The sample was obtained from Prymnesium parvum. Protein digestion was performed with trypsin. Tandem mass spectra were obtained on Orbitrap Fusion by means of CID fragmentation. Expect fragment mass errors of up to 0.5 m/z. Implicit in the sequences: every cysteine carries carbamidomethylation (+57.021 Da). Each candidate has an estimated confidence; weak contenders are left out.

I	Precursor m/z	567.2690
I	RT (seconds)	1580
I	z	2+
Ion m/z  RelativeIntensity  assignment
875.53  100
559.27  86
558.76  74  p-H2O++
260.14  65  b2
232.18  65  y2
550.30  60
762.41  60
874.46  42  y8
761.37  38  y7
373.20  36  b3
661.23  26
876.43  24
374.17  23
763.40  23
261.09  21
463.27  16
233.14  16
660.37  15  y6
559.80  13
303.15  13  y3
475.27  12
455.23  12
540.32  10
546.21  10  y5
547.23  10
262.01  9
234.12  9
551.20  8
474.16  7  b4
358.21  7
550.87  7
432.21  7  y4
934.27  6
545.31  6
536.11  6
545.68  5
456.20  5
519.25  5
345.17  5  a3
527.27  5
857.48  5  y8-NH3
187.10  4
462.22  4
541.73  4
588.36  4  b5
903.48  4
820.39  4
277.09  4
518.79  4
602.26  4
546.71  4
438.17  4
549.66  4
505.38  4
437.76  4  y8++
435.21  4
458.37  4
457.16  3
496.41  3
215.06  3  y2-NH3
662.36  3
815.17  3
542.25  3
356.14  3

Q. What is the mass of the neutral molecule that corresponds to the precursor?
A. From (m/z − 1.00728) × 2 we get 1132.523 Da.

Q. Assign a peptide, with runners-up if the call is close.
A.
1) CVLTNNEAGR: firm

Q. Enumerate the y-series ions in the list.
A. y2, y3, y4, y5, y6, y7 and y8.

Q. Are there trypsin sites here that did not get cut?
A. No, none.